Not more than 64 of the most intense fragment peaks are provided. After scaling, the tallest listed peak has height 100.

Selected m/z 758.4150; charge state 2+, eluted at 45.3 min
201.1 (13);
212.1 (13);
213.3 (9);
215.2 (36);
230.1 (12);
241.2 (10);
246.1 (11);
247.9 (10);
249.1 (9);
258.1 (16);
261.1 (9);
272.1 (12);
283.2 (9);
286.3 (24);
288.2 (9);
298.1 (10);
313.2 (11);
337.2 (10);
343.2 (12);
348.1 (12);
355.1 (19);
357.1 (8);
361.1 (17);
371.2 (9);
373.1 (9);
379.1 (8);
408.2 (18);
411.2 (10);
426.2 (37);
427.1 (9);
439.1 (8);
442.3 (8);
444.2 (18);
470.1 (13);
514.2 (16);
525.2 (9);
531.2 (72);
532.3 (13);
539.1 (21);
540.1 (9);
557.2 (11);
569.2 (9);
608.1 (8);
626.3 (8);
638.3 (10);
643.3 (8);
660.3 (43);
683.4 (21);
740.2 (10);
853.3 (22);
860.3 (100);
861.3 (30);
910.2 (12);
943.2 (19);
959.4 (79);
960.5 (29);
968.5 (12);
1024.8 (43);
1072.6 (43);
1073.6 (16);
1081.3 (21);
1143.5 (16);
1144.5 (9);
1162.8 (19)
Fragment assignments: y8 = 860.3; y9 = 959.4; y5 = 531.2; y6 = 660.3; y10 = 1072.6; b5-H2O = 426.2; b2 = 215.2; y8+i = 861.3; y9+i = 960.5; b3 = 286.3; b4-H2O = 355.1; b5 = 444.2; y11 = 1143.5; y10+i = 1073.6; y5-NH3 = 514.2; a3 = 258.1; y5+i = 532.3; b6 = 557.2; b7-H2O = 638.3; y11+i = 1144.5; b4 = 373.1; y2-H2O = 288.2; b5-H2O+i = 427.1; y6-NH3 = 643.3
Candidates:
1. TIASALVTVEPGAMR	very strong, 99%
Modified residues: none; Molecular formula: C65H114N18O21S; Theoretical neutral mass: 1514.8127 Da; Mass error: +1.8 ppm; Bonds covered: 8 of 14; Taxon: Bacillus subtilis; Observed mass: 1514.815 Da; Residues whose order the peaks leave open: T1-I2, T8-V9, P11-R15

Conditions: Taxonomy: Bacillus subtilis subsp. subtilis NCIB 3610 = ATCC 6051 = DSM 10. Conditions of this sample: strain: NCIB 3610; material: pellicle biofilm cells; time: 28 h. The proteins were cleaved with trypsin. Dissociation method: HCD. Expect fragment mass errors of up to 0.5 m/z.